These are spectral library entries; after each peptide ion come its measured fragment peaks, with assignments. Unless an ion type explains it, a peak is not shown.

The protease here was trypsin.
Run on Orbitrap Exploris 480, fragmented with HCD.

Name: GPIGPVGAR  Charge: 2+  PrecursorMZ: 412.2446
[127.09]=4504 a2
[155.08]=7500 b2
[158.09]=113 y1-NH3
[175.12]=536 y1
[183.15]=784 int PI-CO
[211.14]=189 int PI
[240.17]=801 a3
[250.15]=867 y5++
[254.15]=128 int GPV
[268.17]=522 b3
[286.15]=186 y3-NH3
[297.19]=370 a4
[303.18]=463 y3
[325.19]=669 b4
[383.73]=469 y8++
[402.25]=308 y4
[403.73]=208 prec-NH3++
[482.27]=131 y5-NH3
[499.30]=3596 y5
[539.29]=348 y6-NH3
[556.32]=10000 y6
[669.41]=3530 y7
How sure: 99%

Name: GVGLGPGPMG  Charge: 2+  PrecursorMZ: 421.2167
[104.05]=1890 imm(M)
[127.09]=1016 int GP-CO
[129.10]=10000 a2
[143.12]=1637 int GL-CO
[155.08]=1710 int GP
[157.10]=4138 b2
[171.11]=296 int GL
[201.11]=648 int PM-CO
[207.08]=932 y2
[212.10]=471 int GPG
[214.12]=4431 b3
[228.13]=210 int GLG
[229.10]=825 int PM
[252.13]=352 int PGP
[286.12]=486 y3-H2O
[299.21]=1740 a4
[304.13]=3960 y3
[309.16]=365 int GPGP
[325.19]=190 int GLGP
[327.20]=384 b4
[343.14]=178 y4-H2O
[356.23]=423 a5
[361.16]=1171 y4
[383.18]=437 int PGPM
[384.23]=312 b5
[453.28]=155 a6
[458.21]=3008 y5
[463.27]=146 b6-H2O
[481.28]=198 b6
[510.31]=1533 a7
[515.23]=4246 y6
[520.29]=5454 b7-H2O
[538.30]=4277 b7
[607.36]=159 a8
[617.34]=829 b8-H2O
[628.32]=144 y7
[635.35]=466 b8
[685.34]=303 y8
[748.38]=196 b9-H2O
How sure: 99%